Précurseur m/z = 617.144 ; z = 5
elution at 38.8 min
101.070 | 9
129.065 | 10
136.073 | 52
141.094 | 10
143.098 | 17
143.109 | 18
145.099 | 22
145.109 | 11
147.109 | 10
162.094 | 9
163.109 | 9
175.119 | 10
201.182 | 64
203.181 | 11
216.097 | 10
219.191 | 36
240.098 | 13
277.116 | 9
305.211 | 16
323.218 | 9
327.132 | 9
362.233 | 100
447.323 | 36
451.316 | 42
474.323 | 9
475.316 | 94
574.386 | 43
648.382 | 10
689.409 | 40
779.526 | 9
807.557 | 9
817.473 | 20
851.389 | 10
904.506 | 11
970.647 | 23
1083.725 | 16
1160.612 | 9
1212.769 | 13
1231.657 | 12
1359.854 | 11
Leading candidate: (itraq8)-GIVDQSQQAYQEAFEISK(itraq8)K(itraq8)
Certainty: confident
PTMs: an iTRAQ 8-plex tag on the N-terminus, an iTRAQ 8-plex tag on K18 and an iTRAQ 8-plex tag on K19
Formula: C116[13C]21H221N34[15N]3O42
Theoretical neutral mass: 3080.6910 Da
Intensity explained: 64%
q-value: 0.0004
From protein: 14-3-3 protein zeta/delta (Ywhaz, P63101)
Precursor neutral mass: 3080.684 Da
Residues whose order the peaks leave open: Y10-A13, S17-K18
Assignments: 451.316 -> y1; 970.647 -> y3; 1083.725 -> y4; 1212.769 -> y5; 1359.854 -> y6; 362.233 -> b1; 475.316 -> b2; 574.386 -> b3; 689.409 -> b4; 817.473 -> b5; 904.506 -> b6; 1160.612 -> b8; 1231.657 -> b9; 447.323 -> a2; 216.097 -> int(QS); 277.116 -> int(FE); 101.070 -> immonium Q; 136.073 -> immonium Y; 305.211 -> cleaved tag

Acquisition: The sample was sourced from Mus musculus. An isogenic pair of normal and Ras-transformed NIH-3T3 mouse fibroblasts was used to test how three chemically different Hsp90 inhibitors (geldanamycin, PU-H71, pochoxime A) change the proteome, and whether transformed cells are more sensitive. Cells were treated at IC25 doses or with DMSO for 24 h, and the eight conditions were multiplexed with iTRAQ 8-plex in three biological experiments, each fractionated before LC-MS/MS. Recorded for this sample: material: cultured fibroblast cells; time: 24 h treatment; medium: DMEM with 10% fetal bovine serum; mixed in run: normal NIH-3T3 and Ras-transformed NIH-3T3 cells treated with vehicle (DMSO), geldanamycin, PU-H71 or pochoxime A. Protein digestion was performed with trypsin. Instrument used: TripleTOF 5600.